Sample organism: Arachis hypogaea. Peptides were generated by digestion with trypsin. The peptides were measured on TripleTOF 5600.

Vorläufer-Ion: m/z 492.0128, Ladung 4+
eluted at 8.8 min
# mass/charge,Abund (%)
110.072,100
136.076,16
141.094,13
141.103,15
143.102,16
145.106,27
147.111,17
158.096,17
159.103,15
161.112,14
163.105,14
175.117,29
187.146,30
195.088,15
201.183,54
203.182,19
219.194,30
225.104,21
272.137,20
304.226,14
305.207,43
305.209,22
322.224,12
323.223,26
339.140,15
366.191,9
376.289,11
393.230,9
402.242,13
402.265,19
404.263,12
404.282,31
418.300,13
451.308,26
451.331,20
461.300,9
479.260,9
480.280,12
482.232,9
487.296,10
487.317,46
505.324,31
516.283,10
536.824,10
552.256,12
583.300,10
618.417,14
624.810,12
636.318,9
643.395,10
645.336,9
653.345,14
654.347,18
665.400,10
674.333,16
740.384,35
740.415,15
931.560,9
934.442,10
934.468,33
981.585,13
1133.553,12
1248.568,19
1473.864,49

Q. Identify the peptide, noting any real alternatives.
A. (itraq8)-VTIVDAQGHSHNLNR (0.99)

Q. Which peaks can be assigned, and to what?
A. 110.072 Imm-H, 175.117 y1, 272.137 y2-NH3, 339.140 int. SHN, 376.289 a1, 402.242 y3, 404.282 b1, 487.317 b2-H2O, 505.324 b2, 516.283 y4, 618.417 b3, 636.318 y5-NH3, 653.345 y5, 674.333 y12²⁺, 740.384 y6, 934.468 y8, 1133.553 y10, 1248.568 y11

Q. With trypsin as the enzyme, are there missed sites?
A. Count: 0.

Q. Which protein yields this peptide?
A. Trehalase (Ahy_A04g017367, A0A445DAU2), residues 281 to 295.

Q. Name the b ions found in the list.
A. b1, b2 and b3.